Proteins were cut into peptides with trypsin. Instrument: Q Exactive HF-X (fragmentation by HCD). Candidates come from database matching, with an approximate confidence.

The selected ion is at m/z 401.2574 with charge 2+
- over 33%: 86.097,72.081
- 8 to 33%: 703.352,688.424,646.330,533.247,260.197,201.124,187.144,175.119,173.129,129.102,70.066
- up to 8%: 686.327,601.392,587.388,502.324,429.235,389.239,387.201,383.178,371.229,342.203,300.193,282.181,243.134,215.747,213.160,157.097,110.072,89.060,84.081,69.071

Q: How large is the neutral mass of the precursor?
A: Using (m/z − 1.00728) × 2, the mass is 800.500 Da.

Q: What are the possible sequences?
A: ISVLEIK
Conf.: probable

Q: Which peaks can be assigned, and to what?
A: 72.08 is imm(V), 84.08 is imm(K-NH3), 86.10 is imm(L/I), 129.10 is y1-H2O, 173.13 is a2, 201.12 is b2, 213.16 is internal VL, 243.13 is internal LE, 260.20 is y2, 282.18 is b3-H2O, 300.19 is b3, 342.20 is internal VLE, 371.23 is y3-H2O, 389.24 is y3, 429.24 is internal SVLE, 502.32 is y4, 601.39 is y5, 688.42 is y6

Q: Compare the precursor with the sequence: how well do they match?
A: The computed m/z is 401.2577; the error is therefore -0.6 ppm.

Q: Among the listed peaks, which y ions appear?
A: y2, y3, y4, y5 and y6.

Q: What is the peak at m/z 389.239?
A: m/z 389.239 is identified as y3, representing the last 3 residues (EIK), charge 1+.

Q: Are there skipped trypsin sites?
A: None were missed.